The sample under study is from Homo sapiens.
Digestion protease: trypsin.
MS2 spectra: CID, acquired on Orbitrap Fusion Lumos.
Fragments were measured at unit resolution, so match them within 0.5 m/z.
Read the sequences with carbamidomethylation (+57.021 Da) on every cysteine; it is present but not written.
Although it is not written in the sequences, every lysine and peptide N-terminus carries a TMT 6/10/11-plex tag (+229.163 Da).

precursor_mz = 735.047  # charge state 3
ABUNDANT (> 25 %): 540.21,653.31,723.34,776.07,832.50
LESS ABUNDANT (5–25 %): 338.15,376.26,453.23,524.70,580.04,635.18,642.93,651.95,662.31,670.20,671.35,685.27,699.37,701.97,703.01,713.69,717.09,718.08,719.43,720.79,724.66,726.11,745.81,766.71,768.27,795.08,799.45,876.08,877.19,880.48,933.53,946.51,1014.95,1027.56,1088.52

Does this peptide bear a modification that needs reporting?
Yes - oxidation on M9.

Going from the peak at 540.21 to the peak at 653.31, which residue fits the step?
Between the peaks lies a gap of 113.10, matching leucine or isoleucine (L/I), for which the residue mass is 113.08.

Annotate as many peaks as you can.
338.15: y2+ +YR, 453.23: y3+ +D, 540.21: y4+ +S, 653.31: y5+ +L, 880.48: y7+ +NL, 1027.56: y8+ +M[+15.9949], 671.35: b4+, 799.45: b5+ +Q, 946.51: b6+ +F, 662.31: b9++ +TEM[+15.9949], 719.43: b10++ +N, 776.07: b11++ +L, 832.50: b12++ +L, 876.08: b13++ +S, 933.53: b14++ +D, 1014.95: b15++ +Y, 580.04: b8-H2O++, 766.71: y12++ or b11-H2O++

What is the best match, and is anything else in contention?
ISIQQFTEM[+15.9949]NLLSDYR (0.99)